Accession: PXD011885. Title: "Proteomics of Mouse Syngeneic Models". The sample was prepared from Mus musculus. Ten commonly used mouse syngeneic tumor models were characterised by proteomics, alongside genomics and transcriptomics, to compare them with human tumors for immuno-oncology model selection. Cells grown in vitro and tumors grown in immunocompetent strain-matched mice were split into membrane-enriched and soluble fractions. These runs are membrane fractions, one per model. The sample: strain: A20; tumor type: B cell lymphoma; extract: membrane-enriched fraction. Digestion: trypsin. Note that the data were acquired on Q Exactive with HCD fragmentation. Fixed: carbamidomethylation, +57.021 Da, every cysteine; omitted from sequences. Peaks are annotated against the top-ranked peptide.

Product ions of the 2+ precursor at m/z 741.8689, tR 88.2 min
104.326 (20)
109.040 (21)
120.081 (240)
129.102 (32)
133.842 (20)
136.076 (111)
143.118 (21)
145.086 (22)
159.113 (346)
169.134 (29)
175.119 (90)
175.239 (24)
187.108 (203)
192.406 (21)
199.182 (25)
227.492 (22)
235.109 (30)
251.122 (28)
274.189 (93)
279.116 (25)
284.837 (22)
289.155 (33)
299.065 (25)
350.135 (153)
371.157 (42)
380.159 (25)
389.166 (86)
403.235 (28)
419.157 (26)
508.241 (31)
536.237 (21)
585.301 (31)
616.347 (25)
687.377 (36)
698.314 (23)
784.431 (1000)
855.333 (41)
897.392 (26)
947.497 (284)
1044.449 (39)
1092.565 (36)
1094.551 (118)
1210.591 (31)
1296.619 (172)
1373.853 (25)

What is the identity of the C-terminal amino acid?
Arginine (R)

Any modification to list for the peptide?
No, there is none to report.

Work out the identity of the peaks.
120.081 imm F, 136.076 imm Y, 159.113 a2+, 175.119 y1+, 187.108 b2+, 274.189 y2+, 350.135 internal-SDF, 371.157 b4-H2O+, 389.166 b4+, 403.235 y3+, 508.241 a5+, 536.237 b5+, 687.377 y6+, 784.431 y7+, 947.497 y8+, 1094.551 y9+, 1296.619 y11+

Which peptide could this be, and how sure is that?
  SVSDFYPGNIEVR	very high

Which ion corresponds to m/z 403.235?
The ion at m/z 403.235 is y3+, corresponding to the last 3 residues (EVR), charge 1+.

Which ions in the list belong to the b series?
b2, b4 and b5.